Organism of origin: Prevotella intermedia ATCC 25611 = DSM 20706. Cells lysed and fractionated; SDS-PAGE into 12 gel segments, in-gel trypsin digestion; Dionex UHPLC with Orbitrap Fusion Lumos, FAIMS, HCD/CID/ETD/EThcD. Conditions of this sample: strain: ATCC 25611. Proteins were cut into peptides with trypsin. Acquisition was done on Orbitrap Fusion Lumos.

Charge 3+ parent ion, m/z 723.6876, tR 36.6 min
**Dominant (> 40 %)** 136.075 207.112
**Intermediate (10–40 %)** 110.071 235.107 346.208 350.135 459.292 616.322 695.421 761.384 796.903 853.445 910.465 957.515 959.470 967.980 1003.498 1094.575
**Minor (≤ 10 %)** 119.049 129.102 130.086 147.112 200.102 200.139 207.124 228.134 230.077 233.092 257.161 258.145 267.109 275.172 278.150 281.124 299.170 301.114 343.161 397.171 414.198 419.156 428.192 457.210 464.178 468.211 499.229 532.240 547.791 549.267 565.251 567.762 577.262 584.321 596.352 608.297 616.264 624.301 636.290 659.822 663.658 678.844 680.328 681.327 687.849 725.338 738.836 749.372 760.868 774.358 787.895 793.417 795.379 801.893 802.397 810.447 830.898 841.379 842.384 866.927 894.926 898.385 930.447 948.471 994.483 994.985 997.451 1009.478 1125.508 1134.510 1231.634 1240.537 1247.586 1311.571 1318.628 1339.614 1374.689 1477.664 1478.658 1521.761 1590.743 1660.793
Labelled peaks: 147.112 is y1; 275.172 is y2; 346.208 is y3; 459.292 is y4; 596.352 is y5; 695.421 is y6; 810.447 is y7; 957.515 is y8; 1094.575 is y9; 547.791 is y9++; 1231.634 is y10; 616.322 is y10++; 1374.689 is y11; 687.849 is y11++; 1521.761 is y12; 761.384 is y12++; 796.903 is y13++; 853.445 is y14++; 910.465 is y15++; 967.980 is y16++; 1003.498 is y17++; 235.107 is b2; 350.135 is b3; 464.178 is b4; 577.262 is b5; 129.102 is y1-H2O; 130.086 is y1-NH3; 257.161 is y2-H2O; 258.145 is y2-NH3; 793.417 is y7-NH3; 678.844 is y11-H2O++; 787.895 is y13-H2O++; 959.470 is y16-NH3++; 994.985 is y17-NH3++; 207.112 is a2; 549.267 is a5; 200.102 is AQ internal; 200.139 is NL-CO internal; 228.134 is NL internal; 230.077 is DN internal; 281.124 is E[+14.0157]H internal; 299.170 is NLA internal; 301.114 is ADN internal; 343.161 is DNL internal; 414.198 is ADNL internal; 428.192 is FE[+14.0157]H internal; 499.229 is AFE[+14.0157]H internal; 565.251 is FE[+14.0157]HH internal; 110.071 is imm(H); 136.075 is imm(Y)
Suggested sequence: YADNLAFE[+14.0157]HHFDVHLAQK
Posterior probability: 90%
Next best: none
Elemental formula: C100H141N27O28
Intensity explained: 77%
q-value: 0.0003
Residues the ladder does not order: none